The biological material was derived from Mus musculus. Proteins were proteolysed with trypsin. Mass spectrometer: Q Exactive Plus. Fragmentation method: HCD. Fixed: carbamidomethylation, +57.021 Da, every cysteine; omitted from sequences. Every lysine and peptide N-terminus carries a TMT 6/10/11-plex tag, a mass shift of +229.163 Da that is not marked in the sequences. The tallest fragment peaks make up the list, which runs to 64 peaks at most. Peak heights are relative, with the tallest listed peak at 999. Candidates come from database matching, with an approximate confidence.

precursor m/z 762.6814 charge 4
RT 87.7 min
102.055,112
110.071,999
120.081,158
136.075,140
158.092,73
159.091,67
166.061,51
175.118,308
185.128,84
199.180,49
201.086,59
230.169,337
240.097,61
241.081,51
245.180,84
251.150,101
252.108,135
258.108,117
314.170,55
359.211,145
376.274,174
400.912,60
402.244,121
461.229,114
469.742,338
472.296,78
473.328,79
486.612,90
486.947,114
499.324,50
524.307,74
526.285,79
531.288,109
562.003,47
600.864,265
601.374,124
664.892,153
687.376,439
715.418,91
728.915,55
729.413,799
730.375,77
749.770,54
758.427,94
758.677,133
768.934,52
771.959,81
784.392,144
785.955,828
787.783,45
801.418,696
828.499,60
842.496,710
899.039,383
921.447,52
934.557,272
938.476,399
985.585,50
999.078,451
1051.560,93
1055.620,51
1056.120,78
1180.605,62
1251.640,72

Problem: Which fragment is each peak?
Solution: {"y(1) +R": 175.118, "y(3) +QV": 402.244, "y(4) +E": 531.288, "y(6) +GV": 687.376, "y(7) +N": 801.418, "y(8) +H": 938.476, "y(8)++": 469.742, "y(9) +I": 1051.560, "y(9)++": 526.285, "y(10) +E": 1180.605, "y(11) +A": 1251.640, "b(1) +E": 359.211, "b(2) +I": 472.296, "b(4) +EE": 730.375, "b(6)++ +LK": 600.864, "b(7)++ +Q": 664.892, "b(8)++ +E": 729.413, "b(9)++ +L": 785.955, "b(10)++ +I": 842.496, "b(11)++ +L": 899.039, "b(12)++ +A": 934.557, "b(13)++ +E": 999.078, "b(14)++ +I": 1055.620, "b(15)+++ +H": 749.770, "b(16)+++ +N": 787.783, "y(1)-NH3": 158.092, "y(7)-NH3": 784.392, "y(8)-NH3": 921.447, "y(8)-NH3++": 461.229, "prec-NH3++++": 758.427, "internal LA": 185.128, "internal AE": 201.086, "internal QE-H2O": 240.097, "internal IH": 251.150, "internal HN": 252.108, "internal QE": 258.108, "internal LAE": 314.170, "imm. E": 102.055, "imm. H": 110.071, "tag ion": 230.169, "prec-NH3++++ 13C": 758.677, "b(14)++ 13C": 1056.120}

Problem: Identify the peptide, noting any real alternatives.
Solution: {"EIEELKQELILAEIHNGVEQVR": 0.99}

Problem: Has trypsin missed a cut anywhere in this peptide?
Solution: Missed after K6; count 1.